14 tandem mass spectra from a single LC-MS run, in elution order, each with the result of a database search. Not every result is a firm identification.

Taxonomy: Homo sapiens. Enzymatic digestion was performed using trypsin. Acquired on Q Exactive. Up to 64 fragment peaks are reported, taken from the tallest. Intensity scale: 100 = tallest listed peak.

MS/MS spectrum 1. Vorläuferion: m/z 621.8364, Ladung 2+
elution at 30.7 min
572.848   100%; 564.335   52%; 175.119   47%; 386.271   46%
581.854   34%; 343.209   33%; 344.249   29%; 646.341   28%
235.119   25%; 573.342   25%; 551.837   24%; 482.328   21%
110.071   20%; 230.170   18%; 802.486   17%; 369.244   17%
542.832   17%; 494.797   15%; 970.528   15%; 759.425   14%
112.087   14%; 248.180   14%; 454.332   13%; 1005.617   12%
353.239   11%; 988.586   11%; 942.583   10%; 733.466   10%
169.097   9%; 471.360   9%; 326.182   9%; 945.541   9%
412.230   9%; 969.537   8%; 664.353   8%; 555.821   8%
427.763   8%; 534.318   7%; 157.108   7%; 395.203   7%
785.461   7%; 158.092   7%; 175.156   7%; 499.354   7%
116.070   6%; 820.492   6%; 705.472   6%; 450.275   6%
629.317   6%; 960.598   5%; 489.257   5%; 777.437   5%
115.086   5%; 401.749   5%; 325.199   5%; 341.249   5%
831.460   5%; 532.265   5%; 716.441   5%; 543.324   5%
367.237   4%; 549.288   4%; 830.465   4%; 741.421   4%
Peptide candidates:
1) [TMT6plex]-RIPHS[Phospho]PAR (prob. 99%)
Calculated mass: 1241.6597 Da | Cleavages seen: 5 of 7
Peak assignments: 110.07 H immonium | 112.09 R-NH3 immonium | 157.11 y(1)-H2O | 158.09 y(1)-NH3 | 169.10 int PA | 175.12 y(1) | 230.17 whole tag | 235.12 int PH | 325.20 y(3)-H2O | 326.18 y(3)-NH3 | 343.21 y(3) | 367.24 b(4)²⁺ | 386.27 b(1) | 401.75 b(5)-H3PO4²⁺ | 412.23 y(4)-H3PO4 | 450.28 b(6)-H3PO4²⁺ | 471.36 a(2) | 482.33 b(2)-NH3 | 499.35 b(2) | 549.29 y(5)-H3PO4 | 572.85 precursor-H3PO4²⁺ | 646.34 y(6)-H3PO4 | 705.47 a(4) | 716.44 b(4)-NH3 | 733.47 b(4) | 759.43 y(7)-H3PO4 | 802.49 b(5)-H3PO4

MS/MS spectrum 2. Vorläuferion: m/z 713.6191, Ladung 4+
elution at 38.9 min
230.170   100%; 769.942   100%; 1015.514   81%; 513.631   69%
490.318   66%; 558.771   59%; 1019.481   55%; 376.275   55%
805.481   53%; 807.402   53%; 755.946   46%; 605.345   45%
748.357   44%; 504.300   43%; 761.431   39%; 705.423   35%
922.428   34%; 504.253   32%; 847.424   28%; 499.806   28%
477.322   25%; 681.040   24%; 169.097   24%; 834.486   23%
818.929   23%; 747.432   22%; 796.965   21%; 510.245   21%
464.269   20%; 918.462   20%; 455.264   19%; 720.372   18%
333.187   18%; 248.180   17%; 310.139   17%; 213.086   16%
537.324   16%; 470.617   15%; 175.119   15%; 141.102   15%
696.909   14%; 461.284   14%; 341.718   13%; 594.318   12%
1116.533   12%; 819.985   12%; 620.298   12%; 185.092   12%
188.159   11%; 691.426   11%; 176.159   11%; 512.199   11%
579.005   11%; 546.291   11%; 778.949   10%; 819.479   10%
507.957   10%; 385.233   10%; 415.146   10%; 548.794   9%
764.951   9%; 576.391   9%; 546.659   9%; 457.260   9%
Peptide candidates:
1) [TMT6plex]-K[TMT6plex]RPS[Phospho]RSQEEVPPDSDDNK[TMT6plex] (prob. 60%)
2) [TMT6plex]-K[TMT6plex]RPSRS[Phospho]QEEVPPDSDDNK[TMT6plex] (prob. 35%)
Peak assignments for the leading candidate: 230.17 whole tag | 310.14 int PPD | 376.28 y(1) | 415.15 int PDSD | 490.32 y(2) | 510.25 y(7)²⁺ | 512.20 int PPDSD | 546.29 b(9)³⁺ | 558.77 y(8)²⁺ | 605.35 y(3) | 705.42 b(8)-H3PO4²⁺ | 720.37 y(4) | 769.94 b(9)-H3PO4²⁺ | 807.40 y(5) | 818.93 b(9)²⁺ | 819.48 b(10)-H3PO4²⁺ | 819.99 b(10)-H3PO4²⁺ M+1 | 922.43 y(6) | 1019.48 y(7) | 1116.53 y(8)

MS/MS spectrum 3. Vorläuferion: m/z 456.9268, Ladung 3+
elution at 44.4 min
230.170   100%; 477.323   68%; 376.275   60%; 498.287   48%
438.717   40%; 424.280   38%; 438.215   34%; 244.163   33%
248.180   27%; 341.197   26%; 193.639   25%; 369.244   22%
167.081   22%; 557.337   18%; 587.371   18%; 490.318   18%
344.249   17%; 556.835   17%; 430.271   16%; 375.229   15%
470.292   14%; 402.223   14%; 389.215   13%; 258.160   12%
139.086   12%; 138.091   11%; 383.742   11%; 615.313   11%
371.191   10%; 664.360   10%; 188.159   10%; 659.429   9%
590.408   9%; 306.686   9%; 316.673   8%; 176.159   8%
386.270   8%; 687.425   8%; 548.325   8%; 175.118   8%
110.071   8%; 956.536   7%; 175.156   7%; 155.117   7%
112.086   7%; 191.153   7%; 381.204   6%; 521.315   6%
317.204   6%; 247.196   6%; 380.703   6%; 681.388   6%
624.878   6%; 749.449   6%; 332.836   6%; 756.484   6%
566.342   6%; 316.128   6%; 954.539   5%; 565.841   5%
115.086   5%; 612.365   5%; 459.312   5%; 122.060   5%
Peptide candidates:
1) [TMT6plex]-REPS[Phospho]ITK[TMT6plex] (prob. 99%)
Calculated mass: 1367.7580 Da | Cleavages seen: 6 of 6
Peak assignments: 112.09 R-NH3 immonium | 193.64 b(1)²⁺ | 230.17 whole tag | 258.16 b(2)²⁺ | 306.69 b(3)²⁺ | 341.20 b(4)-H3PO4²⁺ | 376.28 y(1) | 386.27 b(1) | 438.22 b(5)-NH3²⁺ | 459.31 y(2)-H2O | 477.32 y(2) | 498.29 b(2)-NH3 | 590.41 y(3) | 612.37 b(3) | 659.43 y(4)-H3PO4 | 681.39 b(4)-H3PO4 | 756.48 y(5)-H3PO4

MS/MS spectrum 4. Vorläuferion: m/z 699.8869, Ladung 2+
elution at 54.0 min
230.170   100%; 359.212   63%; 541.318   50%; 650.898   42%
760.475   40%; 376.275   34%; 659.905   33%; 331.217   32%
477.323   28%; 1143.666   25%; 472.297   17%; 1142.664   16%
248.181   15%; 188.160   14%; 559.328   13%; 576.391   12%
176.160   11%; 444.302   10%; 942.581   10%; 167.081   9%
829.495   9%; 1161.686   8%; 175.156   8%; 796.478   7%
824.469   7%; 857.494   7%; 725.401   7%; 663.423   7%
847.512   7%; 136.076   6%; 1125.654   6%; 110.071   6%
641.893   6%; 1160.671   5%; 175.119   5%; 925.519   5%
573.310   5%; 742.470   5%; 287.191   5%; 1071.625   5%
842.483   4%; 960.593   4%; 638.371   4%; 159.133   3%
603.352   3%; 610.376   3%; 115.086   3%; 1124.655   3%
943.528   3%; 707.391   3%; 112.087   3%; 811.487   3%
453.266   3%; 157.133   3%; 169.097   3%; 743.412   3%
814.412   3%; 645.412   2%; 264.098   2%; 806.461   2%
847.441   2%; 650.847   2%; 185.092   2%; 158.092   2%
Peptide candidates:
1) [TMT6plex]-EIS[Phospho]PSVTK[TMT6plex] (prob. 98%)
Calculated mass: 1397.7573 Da | Cleavages seen: 7 of 7
Peak assignments: 167.08 int PS-H2O | 185.09 int PS | 230.17 whole tag | 331.22 a(1) | 359.21 b(1) | 376.28 y(1) | 444.30 a(2) | 472.30 b(2) | 477.32 y(2) | 541.32 b(3)-H3PO4 | 576.39 y(3) | 638.37 b(4)-H3PO4 | 645.41 y(4)-H2O | 650.90 precursor-H3PO4²⁺ | 663.42 y(4) | 725.40 b(5)-H3PO4 | 742.47 y(5)-H2O | 760.48 y(5) | 824.47 b(6)-H3PO4 | 829.50 y(6)-H3PO4 | 925.52 b(7)-H3PO4 | 942.58 y(7)-H3PO4

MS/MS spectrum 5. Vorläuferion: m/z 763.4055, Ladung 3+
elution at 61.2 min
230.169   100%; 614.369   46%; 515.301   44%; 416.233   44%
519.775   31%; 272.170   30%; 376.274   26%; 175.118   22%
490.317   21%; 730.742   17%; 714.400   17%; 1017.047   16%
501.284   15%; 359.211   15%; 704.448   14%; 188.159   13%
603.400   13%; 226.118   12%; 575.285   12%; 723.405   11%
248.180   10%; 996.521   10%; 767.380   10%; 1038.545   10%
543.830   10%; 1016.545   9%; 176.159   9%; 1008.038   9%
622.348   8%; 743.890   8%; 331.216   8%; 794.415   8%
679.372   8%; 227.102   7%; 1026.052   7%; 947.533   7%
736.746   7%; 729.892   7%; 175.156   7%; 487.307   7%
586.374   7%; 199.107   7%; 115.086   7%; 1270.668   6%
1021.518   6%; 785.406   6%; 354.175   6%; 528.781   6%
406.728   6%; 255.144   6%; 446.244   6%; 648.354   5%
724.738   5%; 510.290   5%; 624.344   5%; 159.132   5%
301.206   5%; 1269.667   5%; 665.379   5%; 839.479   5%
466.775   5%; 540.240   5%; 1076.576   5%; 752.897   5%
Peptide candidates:
1) [TMT6plex]-ESEK[TMT6plex]S[Phospho]LENETLNK[TMT6plex] (prob. 99%)
Calculated mass: 2287.1917 Da | Cleavages seen: 10 of 12
Peak assignments: 230.17 whole tag | 331.22 a(1) | 359.21 b(1) | 376.27 y(1) | 446.24 b(2) | 466.78 b(4)²⁺ | 490.32 y(2) | 501.28 b(5)-H3PO4²⁺ | 575.29 b(3) | 586.37 y(3)-NH3 | 603.40 y(3) | 622.35 b(7)-H3PO4²⁺ | 679.37 b(8)-H3PO4²⁺ | 704.45 y(4) | 730.74 precursor-H3PO4³⁺ | 743.89 b(9)-H3PO4²⁺ | 794.42 b(10)-H3PO4²⁺ | 947.53 y(6) | 1076.58 y(7)

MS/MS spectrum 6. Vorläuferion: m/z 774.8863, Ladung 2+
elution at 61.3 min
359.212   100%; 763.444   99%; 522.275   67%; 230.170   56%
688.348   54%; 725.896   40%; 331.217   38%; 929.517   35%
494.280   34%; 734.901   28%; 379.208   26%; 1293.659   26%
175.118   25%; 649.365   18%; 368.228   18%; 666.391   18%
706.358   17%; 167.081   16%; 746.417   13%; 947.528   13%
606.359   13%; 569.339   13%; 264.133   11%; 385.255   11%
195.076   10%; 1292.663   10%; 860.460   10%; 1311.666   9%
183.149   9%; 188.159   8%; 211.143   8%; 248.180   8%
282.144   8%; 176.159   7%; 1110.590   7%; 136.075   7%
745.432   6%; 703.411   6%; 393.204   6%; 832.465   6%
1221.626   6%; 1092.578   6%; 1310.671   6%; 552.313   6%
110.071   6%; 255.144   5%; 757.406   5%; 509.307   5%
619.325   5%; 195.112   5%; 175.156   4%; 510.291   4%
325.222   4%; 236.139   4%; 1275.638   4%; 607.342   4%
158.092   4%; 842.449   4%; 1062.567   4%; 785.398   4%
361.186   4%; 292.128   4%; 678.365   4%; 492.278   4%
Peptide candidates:
1) [TMT6plex]-EYPS[Phospho]PPPSPLR (prob. 99%)
Calculated mass: 1547.7588 Da | Cleavages seen: 8 of 10
Peak assignments: 136.08 Y immonium | 158.09 y(1)-NH3 | 175.12 y(1) | 183.15 int PL-CO | 195.11 int PP | 211.14 int PL | 230.17 whole tag | 264.13 int PPS-H2O | 282.14 int PPS | 331.22 a(1) | 359.21 b(1) | 368.23 y(3)-NH3 | 385.26 y(3) | 492.28 int PPSPL | 494.28 a(2) | 522.28 b(2) | 552.31 y(5)-NH3 | 569.34 y(5) | 619.33 b(3) | 649.37 y(6)-NH3 | 666.39 y(6) | 688.35 b(4)-H3PO4 | 725.90 precursor-H3PO4²⁺ | 745.43 y(7)-H2O | 746.42 y(7)-NH3 | 763.44 y(7) | 785.40 b(5)-H3PO4 | 832.47 y(8)-H3PO4 | 929.52 y(9)-H3PO4 | 1092.58 y(10)-H3PO4

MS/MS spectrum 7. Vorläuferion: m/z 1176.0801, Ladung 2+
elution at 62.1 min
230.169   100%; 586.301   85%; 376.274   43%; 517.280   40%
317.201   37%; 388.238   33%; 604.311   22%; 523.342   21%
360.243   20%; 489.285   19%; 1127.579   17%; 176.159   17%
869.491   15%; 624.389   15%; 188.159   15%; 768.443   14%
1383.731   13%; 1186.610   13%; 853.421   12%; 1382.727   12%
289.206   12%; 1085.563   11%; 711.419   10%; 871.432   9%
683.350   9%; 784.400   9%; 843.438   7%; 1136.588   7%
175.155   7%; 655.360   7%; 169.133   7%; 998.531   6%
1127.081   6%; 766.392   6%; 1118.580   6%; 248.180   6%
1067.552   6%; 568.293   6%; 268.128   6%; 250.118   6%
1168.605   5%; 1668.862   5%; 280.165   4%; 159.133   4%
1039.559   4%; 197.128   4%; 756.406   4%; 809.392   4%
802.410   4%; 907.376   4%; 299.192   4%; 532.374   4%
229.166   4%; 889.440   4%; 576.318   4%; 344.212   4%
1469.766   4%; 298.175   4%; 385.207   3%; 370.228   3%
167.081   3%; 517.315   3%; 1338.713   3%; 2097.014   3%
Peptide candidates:
1) [TMT6plex]-SAESPTS[Phospho]PVTSETGSTFK[TMT6plex] (prob. 85%)
2) [TMT6plex]-SAESPT[Phospho]SPVTSETGSTFK[TMT6plex] (prob. 10%)
Calculated mass: 2350.1347 Da | Cleavages seen: 15 of 17
Peak assignments for the leading candidate: 169.13 int PV-CO | 197.13 int PV | 230.17 whole tag | 280.17 int PVT-H2O | 289.21 a(1) | 298.18 int PVT | 317.20 b(1) | 360.24 a(2) | 370.23 b(2)-H2O | 376.27 y(1) | 385.21 int PVTS | 388.24 b(2) | 489.29 a(3) | 517.28 b(3) | 523.34 y(2) | 576.32 a(4) | 586.30 b(4)-H2O | 604.31 b(4) | 624.39 y(3) | 683.35 b(5)-H2O | 711.42 y(4) | 768.44 y(5) | 784.40 b(6)-H2O | 802.41 b(6) | 869.49 y(6) | 871.43 b(7)-H3PO4 | 998.53 y(7) | 1067.55 b(9)-H3PO4 | 1085.56 y(8) | 1127.08 precursor-H3PO4²⁺ | 1168.61 b(10)-H3PO4 | 1186.61 y(9) | 1382.73 y(11) | 1383.73 y(11) M+1

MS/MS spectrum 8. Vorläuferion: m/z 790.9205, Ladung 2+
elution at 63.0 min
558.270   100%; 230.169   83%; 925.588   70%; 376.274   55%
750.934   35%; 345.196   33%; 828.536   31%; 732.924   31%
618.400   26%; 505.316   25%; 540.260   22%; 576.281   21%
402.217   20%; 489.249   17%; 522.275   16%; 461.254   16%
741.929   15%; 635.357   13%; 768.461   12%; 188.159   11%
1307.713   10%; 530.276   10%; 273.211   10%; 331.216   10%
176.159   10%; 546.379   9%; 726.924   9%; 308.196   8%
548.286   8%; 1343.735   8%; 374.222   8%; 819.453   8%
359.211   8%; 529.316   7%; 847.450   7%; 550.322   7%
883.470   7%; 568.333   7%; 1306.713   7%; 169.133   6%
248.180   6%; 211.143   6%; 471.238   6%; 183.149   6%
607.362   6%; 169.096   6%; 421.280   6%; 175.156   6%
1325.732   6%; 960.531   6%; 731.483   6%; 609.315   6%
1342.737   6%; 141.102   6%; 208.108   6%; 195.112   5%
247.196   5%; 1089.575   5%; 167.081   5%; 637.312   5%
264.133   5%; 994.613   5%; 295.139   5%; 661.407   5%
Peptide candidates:
1) [TMT6plex]-DGSS[Phospho]PPLLEK[TMT6plex] (prob. 99%)
Calculated mass: 1579.8264 Da | Cleavages seen: 9 of 9
Peak assignments: 183.15 int PL-CO | 195.11 int PP | 211.14 int PL | 230.17 whole tag | 308.20 int PPL | 345.20 b(1) | 374.22 a(2) | 376.27 y(1) | 402.22 b(2) | 421.28 int PPLL | 461.25 a(3) | 471.24 b(3)-H2O | 489.25 b(3) | 505.32 y(2) | 550.32 int PPLLE | 558.27 b(4)-H3PO4 | 618.40 y(3) | 731.48 y(4) | 741.93 precursor-H3PO4²⁺ | 828.54 y(5) | 925.59 y(6) | 994.61 y(7)-H3PO4

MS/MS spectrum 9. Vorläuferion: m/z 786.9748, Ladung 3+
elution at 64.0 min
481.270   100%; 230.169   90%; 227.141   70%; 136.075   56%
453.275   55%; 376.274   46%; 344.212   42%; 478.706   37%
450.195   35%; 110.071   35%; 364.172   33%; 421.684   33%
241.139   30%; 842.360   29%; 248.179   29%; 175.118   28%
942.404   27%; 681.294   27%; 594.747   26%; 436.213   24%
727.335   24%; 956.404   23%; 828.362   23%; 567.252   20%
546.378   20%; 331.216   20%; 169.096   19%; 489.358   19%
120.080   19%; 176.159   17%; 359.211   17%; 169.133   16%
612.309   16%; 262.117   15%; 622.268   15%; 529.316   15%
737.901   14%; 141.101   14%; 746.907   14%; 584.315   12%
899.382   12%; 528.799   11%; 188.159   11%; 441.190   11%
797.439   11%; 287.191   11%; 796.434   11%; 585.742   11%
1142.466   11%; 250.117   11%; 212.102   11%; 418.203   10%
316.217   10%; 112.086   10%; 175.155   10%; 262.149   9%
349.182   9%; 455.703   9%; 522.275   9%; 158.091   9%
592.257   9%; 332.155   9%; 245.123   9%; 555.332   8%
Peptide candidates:
1) [TMT6plex]-GGHMDDGGYS[Phospho]MNFNMSSSR (prob. 98%)
Calculated mass: 2357.9068 Da | Cleavages seen: 16 of 18
Peak assignments: 110.07 H immonium | 112.09 R-NH3 immonium | 120.08 F immonium | 136.08 Y immonium | 158.09 y(1)-NH3 | 175.12 y(1) | 230.17 whole tag | 241.14 b(3)²⁺ | 245.12 y(2)-NH3 | 262.12 int NF | 262.15 y(2) | 287.19 b(1) | 316.22 a(2) | 332.16 y(3)-NH3 | 344.21 b(2) | 349.18 y(3) | 364.17 b(5)²⁺ | 418.20 y(4)-H2O | 421.68 b(6)²⁺ | 436.21 y(4) | 441.19 b(7)-H2O²⁺ | 450.20 b(7)²⁺ | 453.28 a(3) | 478.71 b(8)²⁺ | 481.27 b(3) | 567.25 y(5) | 584.32 a(4) | 594.75 b(10)-H3PO4²⁺ | 612.31 b(4) | 681.29 y(6) | 727.34 b(5) | 828.36 y(7) | 842.36 b(6) | 899.38 b(7) | 942.40 y(8) | 956.40 b(8) | 1142.47 y(10)-H3PO4

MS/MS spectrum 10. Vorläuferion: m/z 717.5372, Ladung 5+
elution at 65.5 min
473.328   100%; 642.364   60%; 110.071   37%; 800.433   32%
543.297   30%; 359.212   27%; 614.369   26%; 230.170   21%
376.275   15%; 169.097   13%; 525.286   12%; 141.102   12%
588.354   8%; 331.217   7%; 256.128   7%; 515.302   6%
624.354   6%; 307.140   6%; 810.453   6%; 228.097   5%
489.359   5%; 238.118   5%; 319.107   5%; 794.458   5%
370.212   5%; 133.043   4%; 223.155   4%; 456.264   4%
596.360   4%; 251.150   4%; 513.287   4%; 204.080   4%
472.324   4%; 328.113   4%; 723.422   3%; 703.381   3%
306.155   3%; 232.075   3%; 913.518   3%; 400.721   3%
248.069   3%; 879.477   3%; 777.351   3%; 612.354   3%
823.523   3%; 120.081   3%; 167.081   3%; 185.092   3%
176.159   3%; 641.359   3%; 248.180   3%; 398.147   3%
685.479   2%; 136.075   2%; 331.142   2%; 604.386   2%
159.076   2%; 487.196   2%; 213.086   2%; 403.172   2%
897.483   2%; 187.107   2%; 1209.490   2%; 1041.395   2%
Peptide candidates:
1) [TMT6plex]-EPSVPASC[Carbamidomethyl]AVSATYERS[Phospho]PS[Phospho]PAHLPDDPK[TMT6plex] (prob. 30%)
2) [TMT6plex]-EPSVPASC[Carbamidomethyl]AVS[Phospho]ATYERS[Phospho]PSPAHLPDDPK[TMT6plex] (prob. 10%)
3) [TMT6plex]-EPSVPASC[Carbamidomethyl]AVS[Phospho]ATYERSPS[Phospho]PAHLPDDPK[TMT6plex] (prob. 10%)
4) [TMT6plex]-EPSVPASC[Carbamidomethyl]AVSATY[Phospho]ERS[Phospho]PSPAHLPDDPK[TMT6plex] (prob. 5%)
5) something else (prob. 45%)
Peak assignments for the leading candidate: 110.07 H immonium | 133.04 C(cam) immonium | 136.08 Y immonium | 141.10 int PA-CO | 159.08 int AS | 167.08 int PS-H2O | 169.10 int PA | 185.09 int PS | 187.11 int SV | 204.08 int C[Carbamidomethyl]A-CO | 213.09 int PD | 223.16 int HL-CO | 230.17 whole tag | 232.08 int C[Carbamidomethyl]A | 238.12 int PAS-H2O | 248.07 int SC[Carbamidomethyl] | 251.15 int HL | 256.13 int PAS | 306.16 int PAH | 319.11 int ASC[Carbamidomethyl] | 328.11 int PDD | 331.14 int C[Carbamidomethyl]AV | 331.22 a(1) | 359.21 b(1) | 376.28 y(1) | 400.72 y(5)²⁺ | 456.26 b(2) | 473.33 y(2) | 487.20 int PASC[Carbamidomethyl]A | 515.30 a(3) | 525.29 b(3)-H2O | 543.30 b(3) | 588.35 y(3) | 614.37 a(4) | 624.35 b(4)-H2O | 642.36 b(4) | 703.38 y(4) | 800.43 y(5) | 810.45 b(6) | 879.48 b(7)-H2O | 897.48 b(7) | 913.52 y(6)

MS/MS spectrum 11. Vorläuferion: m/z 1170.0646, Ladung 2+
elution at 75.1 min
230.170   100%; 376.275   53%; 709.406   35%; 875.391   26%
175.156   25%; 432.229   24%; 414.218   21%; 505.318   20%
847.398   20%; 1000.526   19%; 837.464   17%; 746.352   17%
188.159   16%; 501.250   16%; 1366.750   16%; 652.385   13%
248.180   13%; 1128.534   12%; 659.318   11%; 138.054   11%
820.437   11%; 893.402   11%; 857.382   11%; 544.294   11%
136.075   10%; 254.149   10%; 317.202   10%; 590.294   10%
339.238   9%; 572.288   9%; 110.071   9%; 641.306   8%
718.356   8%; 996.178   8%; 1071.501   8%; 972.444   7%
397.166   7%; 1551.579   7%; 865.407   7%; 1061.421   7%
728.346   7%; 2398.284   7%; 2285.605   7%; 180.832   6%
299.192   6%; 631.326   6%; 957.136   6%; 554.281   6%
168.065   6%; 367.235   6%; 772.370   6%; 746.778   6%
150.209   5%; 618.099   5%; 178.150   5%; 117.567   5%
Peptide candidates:
1) [TMT6plex]-SDSAS[Phospho]SEPVGIYQGFEK[TMT6plex] (prob. 40%)
2) [TMT6plex]-SDSASS[Phospho]EPVGIYQGFEK[TMT6plex] (prob. 30%)
3) [TMT6plex]-SDS[Phospho]ASSEPVGIYQGFEK[TMT6plex] (prob. 25%)
Peak assignments for the leading candidate: 136.08 Y immonium | 230.17 whole tag | 254.15 int PVG | 317.20 b(1) | 367.24 int PVGI | 376.28 y(1) | 414.22 b(2)-H2O | 432.23 b(2) | 501.25 b(3)-H2O | 505.32 y(2) | 572.29 b(4)-H2O | 590.29 b(4) | 652.39 y(3) | 659.32 b(5)-H3PO4 | 709.41 y(4) | 746.35 b(6)-H3PO4 | 820.44 y(5)-NH3 | 837.46 y(5) | 875.39 b(7)-H3PO4 | 972.44 b(8)-H3PO4 | 1000.53 y(6) | 1128.53 b(10)-H3PO4 | 1366.75 y(10)

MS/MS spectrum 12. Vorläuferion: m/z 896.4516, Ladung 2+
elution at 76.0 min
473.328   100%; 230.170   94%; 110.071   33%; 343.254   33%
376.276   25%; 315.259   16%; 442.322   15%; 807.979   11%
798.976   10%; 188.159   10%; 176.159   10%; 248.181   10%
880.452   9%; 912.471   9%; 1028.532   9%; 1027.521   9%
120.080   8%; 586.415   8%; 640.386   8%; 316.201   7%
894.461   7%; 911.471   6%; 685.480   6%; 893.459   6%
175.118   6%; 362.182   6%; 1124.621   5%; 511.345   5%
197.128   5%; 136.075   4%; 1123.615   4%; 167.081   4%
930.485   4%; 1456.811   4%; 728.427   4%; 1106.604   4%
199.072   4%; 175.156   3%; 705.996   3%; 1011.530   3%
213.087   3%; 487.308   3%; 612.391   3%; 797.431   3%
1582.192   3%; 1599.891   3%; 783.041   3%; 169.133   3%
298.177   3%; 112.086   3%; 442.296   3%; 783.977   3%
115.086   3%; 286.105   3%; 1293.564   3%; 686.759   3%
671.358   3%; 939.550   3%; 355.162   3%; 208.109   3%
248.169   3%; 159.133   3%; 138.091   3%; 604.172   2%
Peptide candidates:
1) [TMT6plex]-LVS[Phospho]ESS[Phospho]DVLPK[TMT6plex] (prob. 55%)
2) [TMT6plex]-LVS[Phospho]ES[Phospho]SDVLPK[TMT6plex] (prob. 40%)
Peak assignments for the leading candidate: 230.17 whole tag | 315.26 a(1) | 343.25 b(1) | 376.28 y(1) | 442.32 b(2) | 473.33 y(2) | 511.35 b(3)-H3PO4 | 586.42 y(3) | 640.39 b(4)-H3PO4 | 685.48 y(4)

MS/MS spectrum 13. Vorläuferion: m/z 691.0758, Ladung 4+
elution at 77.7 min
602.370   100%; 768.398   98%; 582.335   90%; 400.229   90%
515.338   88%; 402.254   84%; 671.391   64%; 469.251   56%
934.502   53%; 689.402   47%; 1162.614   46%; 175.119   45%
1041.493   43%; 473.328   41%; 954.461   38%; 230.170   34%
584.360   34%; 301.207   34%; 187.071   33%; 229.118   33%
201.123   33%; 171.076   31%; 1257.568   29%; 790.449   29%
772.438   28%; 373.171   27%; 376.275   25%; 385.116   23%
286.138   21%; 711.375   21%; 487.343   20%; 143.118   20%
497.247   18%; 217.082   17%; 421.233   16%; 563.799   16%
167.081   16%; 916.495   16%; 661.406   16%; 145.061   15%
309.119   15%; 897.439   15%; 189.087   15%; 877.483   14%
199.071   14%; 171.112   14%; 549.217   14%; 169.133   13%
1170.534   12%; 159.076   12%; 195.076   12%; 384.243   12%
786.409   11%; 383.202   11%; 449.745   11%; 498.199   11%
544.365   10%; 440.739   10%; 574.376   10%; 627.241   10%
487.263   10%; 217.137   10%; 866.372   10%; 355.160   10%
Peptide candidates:
1) [TMT6plex]-ATLSSTSGLDLMSESGEGEIS[Phospho]PQR (prob. 99%)
Calculated mass: 2760.2728 Da | Cleavages seen: 12 of 23
Peak assignments: 143.12 int GL-CO | 145.06 int SG | 159.08 int GE-CO | 171.08 int ST-H2O | 171.11 int GL | 175.12 y(1) | 187.07 int GE | 189.09 int ST | 199.07 int SE-H2O | 201.12 int LS | 217.08 int SE | 229.12 int LD | 230.17 whole tag | 286.14 int GLD | 301.21 b(1) | 373.17 int SGLD | 383.20 y(3)-NH3 | 384.24 b(2)-H2O | 400.23 y(3) | 402.25 b(2) | 469.25 y(4)-H3PO4 | 487.34 a(3) | 515.34 b(3) | 549.22 y(4)-H2O | 574.38 a(4) | 582.34 y(5)-H3PO4 | 584.36 b(4)-H2O | 602.37 b(4) | 661.41 a(5) | 671.39 b(5)-H2O | 689.40 b(5) | 711.38 y(6)-H3PO4 | 768.40 y(7)-H3PO4 | 772.44 b(6)-H2O | 790.45 b(6) | 866.37 y(7) | 877.48 b(7) | 897.44 y(8)-H3PO4 | 916.50 b(8)-H2O | 934.50 b(8) | 954.46 y(9)-H3PO4 | 1041.49 y(10)-H3PO4 | 1162.61 b(10) | 1170.53 y(11)-H3PO4 | 1257.57 y(12)-H3PO4

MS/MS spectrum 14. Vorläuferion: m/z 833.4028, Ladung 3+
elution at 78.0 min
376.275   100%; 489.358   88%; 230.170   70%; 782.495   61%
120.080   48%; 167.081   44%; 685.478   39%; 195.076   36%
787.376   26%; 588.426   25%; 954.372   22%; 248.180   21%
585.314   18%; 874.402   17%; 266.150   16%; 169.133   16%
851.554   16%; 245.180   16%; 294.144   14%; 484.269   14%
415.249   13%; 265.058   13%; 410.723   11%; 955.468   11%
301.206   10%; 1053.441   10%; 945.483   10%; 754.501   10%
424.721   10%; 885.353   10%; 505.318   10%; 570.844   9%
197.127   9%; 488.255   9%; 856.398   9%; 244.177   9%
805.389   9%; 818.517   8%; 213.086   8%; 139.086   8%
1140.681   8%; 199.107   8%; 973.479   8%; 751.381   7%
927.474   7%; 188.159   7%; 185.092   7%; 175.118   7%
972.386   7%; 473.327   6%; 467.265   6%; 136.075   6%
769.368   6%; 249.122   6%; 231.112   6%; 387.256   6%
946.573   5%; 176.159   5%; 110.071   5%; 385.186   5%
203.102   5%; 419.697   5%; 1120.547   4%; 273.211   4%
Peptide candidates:
1) [TMT6plex]-ANS[Phospho]TSDSVFTETPS[Phospho]PVLK[TMT6plex] (prob. 65%)
2) [TMT6plex]-ANST[Phospho]SDSVFTETPS[Phospho]PVLK[TMT6plex] (prob. 15%)
3) [TMT6plex]-ANSTS[Phospho]DSVFTETPS[Phospho]PVLK[TMT6plex] (prob. 10%)
Peak assignments for the leading candidate: 120.08 F immonium | 169.13 int PV-CO | 197.13 int PV | 199.11 int TP | 230.17 whole tag | 231.11 int FT-H2O | 245.18 y(2)²⁺ | 249.12 int FT | 265.06 int PS[Phospho] | 273.21 a(1) | 301.21 b(1) | 376.28 y(1) | 387.26 a(2) | 415.25 b(2) | 484.27 b(3)-H3PO4 | 489.36 y(2) | 585.31 b(4)-H3PO4 | 588.43 y(3) | 685.48 y(4) | 754.50 y(5)-H3PO4 | 787.38 b(6)-H3PO4 | 851.55 y(6)-H3PO4 | 874.40 b(7)-H3PO4 | 885.35 b(6) | 954.37 b(7)-H2O | 972.39 b(7) | 973.48 b(8)-H3PO4 | 1053.44 b(8)-H2O | 1120.55 b(9)-H3PO4